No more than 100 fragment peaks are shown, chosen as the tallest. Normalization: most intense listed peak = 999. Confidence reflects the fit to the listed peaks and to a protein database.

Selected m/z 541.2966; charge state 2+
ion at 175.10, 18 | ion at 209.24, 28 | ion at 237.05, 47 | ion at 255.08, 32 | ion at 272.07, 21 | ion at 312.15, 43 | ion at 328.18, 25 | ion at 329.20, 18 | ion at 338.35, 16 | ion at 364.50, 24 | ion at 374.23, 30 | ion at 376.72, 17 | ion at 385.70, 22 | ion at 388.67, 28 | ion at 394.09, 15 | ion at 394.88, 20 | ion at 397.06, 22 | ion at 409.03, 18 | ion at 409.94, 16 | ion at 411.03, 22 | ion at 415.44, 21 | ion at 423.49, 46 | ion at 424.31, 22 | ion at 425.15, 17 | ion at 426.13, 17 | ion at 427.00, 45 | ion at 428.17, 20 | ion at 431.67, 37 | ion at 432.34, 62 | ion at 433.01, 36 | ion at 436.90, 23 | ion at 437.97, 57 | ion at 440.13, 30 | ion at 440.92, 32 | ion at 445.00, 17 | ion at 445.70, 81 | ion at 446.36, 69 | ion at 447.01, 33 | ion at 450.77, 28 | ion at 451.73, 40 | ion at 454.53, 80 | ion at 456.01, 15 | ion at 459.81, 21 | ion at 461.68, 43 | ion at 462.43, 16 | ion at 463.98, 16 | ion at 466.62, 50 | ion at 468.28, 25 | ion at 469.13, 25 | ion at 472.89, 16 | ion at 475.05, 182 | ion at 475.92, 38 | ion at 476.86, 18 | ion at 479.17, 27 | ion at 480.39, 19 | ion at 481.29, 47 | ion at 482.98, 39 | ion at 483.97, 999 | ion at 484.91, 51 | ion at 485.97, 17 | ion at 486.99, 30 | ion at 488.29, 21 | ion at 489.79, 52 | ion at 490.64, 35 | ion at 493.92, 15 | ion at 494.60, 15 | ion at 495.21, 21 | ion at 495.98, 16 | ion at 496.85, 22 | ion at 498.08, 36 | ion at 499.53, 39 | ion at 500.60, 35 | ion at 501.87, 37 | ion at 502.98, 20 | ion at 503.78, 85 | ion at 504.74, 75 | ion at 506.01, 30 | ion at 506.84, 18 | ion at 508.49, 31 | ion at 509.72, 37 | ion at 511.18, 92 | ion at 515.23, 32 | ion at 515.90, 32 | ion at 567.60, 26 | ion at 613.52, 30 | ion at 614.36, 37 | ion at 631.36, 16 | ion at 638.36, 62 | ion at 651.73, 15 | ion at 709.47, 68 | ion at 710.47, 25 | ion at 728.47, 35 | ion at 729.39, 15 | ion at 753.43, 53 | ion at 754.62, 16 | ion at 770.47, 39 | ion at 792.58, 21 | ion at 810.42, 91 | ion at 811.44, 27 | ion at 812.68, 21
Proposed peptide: DRTAAVRHVG
Confidence: 99%
Modifications: none
Molecular formula: C44H76N18O14
Precursor error: -0.2 ppm
Bond coverage: 9 of 9
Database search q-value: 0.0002
Organism: Schizosaccharomyces pombe
Order not shown by the fragments: none
Peak identities: b2-NH3 (255.08); b2 (272.07); y3 (312.15); b8²⁺ (454.53); y4 (468.28); y9-H2O²⁺ (475.05); y9²⁺ (483.97); b9²⁺ (503.78); b5 (515.23); b6 (614.36); y6 (638.36); y7 (709.47); y7 13C (710.47); b7-NH3 (753.43); b7-NH3 13C (754.62); b7 (770.47); y8 (810.42); y8 13C (811.44)

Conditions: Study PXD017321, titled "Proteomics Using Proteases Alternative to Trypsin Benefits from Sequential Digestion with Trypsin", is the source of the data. The sample derives from Schizosaccharomyces pombe OY26. Recorded for this sample: strain: oy26; material: whole cell lysate; extract: in-gel digest with AspN. Protein digestion was performed with Asp-N. Spectra were recorded on LTQ Orbitrap Elite using CID fragmentation. Expect fragment mass errors of up to 0.5 m/z.